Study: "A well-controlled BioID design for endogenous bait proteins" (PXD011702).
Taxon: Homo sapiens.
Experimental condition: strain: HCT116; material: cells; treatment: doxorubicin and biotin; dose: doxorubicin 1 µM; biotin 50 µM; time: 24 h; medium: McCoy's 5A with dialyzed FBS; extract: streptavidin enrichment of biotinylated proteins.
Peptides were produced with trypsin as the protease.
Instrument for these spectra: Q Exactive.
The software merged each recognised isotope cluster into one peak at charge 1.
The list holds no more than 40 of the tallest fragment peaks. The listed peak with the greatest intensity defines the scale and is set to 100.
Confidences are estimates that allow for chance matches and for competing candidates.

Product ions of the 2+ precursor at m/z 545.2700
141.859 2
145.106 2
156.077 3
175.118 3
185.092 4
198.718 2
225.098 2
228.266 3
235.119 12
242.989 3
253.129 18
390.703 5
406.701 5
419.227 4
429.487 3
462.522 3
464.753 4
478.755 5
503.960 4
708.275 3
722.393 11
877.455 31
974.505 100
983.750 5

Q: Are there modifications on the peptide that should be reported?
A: None to report.

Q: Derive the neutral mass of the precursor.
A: Result 1088.525 Da; calc: (m/z − 1.00728) × 2.

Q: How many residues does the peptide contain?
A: Residue count: 9.

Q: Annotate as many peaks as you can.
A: 156.077: y1; 185.092: a2; 235.119: y2-18; 253.129: y2; 390.703: y6^2+; 877.455: y7; 974.505: y8

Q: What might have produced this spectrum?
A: DPPHRPHPH (confident, 99%)

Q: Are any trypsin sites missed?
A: The peptide contains none.

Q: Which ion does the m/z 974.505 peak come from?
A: m/z 974.505 is y8: the last 8 residues (PPHRPHPH), charge 1+.